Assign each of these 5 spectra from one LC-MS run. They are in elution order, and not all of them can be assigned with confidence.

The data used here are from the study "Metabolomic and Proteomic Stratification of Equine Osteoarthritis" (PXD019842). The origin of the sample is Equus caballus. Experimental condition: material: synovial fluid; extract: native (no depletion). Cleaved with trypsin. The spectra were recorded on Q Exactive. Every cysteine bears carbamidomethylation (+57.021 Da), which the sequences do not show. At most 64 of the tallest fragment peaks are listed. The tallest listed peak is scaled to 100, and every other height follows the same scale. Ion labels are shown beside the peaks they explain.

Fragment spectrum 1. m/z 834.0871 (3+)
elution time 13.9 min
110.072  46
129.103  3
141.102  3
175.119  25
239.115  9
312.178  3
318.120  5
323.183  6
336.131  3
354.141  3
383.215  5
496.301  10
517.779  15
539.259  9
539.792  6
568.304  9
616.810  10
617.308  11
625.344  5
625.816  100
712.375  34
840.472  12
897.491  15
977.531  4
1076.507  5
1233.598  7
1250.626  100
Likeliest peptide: no peptide assigned

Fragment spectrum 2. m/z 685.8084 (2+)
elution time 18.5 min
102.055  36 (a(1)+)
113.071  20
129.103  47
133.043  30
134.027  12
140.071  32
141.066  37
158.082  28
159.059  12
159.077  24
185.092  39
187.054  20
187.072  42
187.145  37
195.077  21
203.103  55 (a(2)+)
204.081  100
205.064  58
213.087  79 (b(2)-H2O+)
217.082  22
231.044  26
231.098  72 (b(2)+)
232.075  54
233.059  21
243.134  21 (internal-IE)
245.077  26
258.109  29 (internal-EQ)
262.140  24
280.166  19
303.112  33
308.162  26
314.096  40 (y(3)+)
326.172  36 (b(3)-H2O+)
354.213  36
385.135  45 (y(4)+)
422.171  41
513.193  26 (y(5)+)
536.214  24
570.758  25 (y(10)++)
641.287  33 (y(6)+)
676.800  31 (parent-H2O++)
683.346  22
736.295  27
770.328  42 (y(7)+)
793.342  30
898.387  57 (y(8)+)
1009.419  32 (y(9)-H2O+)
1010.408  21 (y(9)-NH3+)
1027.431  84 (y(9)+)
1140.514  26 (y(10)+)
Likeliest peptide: ETIEQEKQAGES + a sodium ion in place of a proton (+21.982 Da) (site open)
Certainty: 90%

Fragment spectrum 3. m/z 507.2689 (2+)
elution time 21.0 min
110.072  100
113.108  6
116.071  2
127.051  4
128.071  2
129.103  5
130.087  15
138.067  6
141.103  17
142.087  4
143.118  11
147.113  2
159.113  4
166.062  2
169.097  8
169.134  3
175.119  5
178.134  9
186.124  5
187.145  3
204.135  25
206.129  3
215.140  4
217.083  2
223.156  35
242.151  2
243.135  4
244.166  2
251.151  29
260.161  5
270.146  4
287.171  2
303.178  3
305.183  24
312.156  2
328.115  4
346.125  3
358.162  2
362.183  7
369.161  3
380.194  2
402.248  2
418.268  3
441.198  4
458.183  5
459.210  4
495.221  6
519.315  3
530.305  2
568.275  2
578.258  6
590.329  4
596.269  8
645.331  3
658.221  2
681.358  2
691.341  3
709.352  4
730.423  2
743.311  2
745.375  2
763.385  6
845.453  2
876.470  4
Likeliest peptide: none found

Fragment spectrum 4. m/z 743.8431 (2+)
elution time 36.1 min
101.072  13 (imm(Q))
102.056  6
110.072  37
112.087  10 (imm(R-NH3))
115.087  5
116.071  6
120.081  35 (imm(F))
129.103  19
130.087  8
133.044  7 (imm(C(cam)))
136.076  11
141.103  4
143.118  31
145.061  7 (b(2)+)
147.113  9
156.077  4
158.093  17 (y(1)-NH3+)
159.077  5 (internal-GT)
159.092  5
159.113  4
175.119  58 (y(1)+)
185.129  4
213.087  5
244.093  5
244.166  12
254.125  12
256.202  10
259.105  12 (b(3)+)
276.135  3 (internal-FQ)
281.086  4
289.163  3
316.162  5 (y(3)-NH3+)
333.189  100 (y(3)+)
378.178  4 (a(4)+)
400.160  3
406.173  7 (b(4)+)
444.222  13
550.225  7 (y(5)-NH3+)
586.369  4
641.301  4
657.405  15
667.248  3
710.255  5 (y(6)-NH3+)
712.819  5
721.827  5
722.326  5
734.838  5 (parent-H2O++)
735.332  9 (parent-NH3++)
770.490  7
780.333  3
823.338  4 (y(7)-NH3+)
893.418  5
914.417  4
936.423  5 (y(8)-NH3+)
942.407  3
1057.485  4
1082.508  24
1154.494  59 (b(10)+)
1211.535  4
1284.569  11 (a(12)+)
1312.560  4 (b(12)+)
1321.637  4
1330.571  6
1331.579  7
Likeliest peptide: SGNFQLLCPDGTR plus a sodium ion in place of a proton (+21.982 Da), site not determined
Certainty: 90%

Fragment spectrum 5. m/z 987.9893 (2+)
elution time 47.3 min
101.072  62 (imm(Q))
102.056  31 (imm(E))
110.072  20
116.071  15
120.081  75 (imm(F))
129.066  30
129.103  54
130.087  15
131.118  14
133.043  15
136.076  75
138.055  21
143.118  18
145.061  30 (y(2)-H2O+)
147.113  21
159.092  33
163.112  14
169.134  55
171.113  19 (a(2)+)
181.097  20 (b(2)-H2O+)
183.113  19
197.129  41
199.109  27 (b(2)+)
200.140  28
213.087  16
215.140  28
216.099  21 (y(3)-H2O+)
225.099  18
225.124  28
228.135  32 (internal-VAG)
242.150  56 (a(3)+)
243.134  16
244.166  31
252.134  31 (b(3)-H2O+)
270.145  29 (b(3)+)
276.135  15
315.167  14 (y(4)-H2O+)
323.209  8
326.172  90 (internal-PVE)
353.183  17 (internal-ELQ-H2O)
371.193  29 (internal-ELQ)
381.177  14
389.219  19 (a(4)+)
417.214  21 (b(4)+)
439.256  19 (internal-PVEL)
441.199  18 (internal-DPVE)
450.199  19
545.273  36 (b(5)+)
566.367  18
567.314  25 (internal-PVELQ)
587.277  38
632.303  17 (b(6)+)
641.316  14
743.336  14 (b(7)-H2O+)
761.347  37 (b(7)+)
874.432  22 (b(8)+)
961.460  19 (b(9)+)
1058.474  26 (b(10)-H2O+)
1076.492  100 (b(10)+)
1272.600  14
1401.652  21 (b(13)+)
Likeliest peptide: PTAFQSELSDPVELQVAGS
Certainty: 99%
Modified residues: none; Share of listed intensity explained: 56%; Bonds covered: 10 of 18; Order taken from the database: P1-T2, P11-E13, L14-S19